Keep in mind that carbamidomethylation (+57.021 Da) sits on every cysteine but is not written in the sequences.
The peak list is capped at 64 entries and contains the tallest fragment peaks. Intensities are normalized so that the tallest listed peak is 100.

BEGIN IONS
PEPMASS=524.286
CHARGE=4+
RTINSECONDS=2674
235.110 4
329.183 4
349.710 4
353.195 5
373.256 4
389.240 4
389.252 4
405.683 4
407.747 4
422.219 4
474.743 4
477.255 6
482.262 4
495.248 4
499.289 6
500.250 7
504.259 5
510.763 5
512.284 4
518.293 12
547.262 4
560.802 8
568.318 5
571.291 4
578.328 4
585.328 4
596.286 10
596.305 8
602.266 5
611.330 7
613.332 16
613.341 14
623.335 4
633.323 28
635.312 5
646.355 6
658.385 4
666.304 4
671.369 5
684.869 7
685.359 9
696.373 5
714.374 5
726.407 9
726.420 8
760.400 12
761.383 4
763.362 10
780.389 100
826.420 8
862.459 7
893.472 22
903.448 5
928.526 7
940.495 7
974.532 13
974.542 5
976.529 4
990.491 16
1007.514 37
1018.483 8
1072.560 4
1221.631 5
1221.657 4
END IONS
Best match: INKQELFTINIFDQ(deam)NKK
Probability: 0.95
Alternative assignments: INKQELFTINIFDQN(deam)KK (0.05)
Positional isomers that this scan does not fully resolve.
Mods: deamidation on Q14
Chemical formula: C95H152N24O29
Share of listed intensity explained: 58%
From protein: T9SS C-terminal target domain-containing protein (D1632_09960, A0A3M7LEH2)
Taxon: Chryseobacterium nematophagum
Order taken from the database: I1-E5, N15-K17
Peak annotations (first sequence): internal TIN 329.183 | y3 389.252 | y8-H2O++ 495.248 | internal KQEL 499.289 | internal NKQE 500.250 | y8++ 504.259 | y4 518.293 | y9++ 560.802 | b5-NH3 596.305 | y10++ 611.330 | b5 613.332 | y5 633.323 | y11++ 684.869 | b6 726.420 | y6-NH3 763.362 | y6 780.389 | y7 893.472 | b8 974.532 | y8-NH3 990.491 | y8 1007.514 | y10 1221.657

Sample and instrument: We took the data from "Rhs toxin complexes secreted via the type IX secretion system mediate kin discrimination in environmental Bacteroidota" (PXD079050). The sample analysed here came from Chryseobacterium nematophagum. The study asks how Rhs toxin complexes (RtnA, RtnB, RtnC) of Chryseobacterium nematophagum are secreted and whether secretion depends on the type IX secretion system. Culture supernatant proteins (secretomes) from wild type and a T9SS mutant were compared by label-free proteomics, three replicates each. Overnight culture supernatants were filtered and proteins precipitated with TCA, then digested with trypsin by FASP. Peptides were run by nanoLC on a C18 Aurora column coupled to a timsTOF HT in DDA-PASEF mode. Proteins were cut into peptides with trypsin. Measured on timsTOF HT.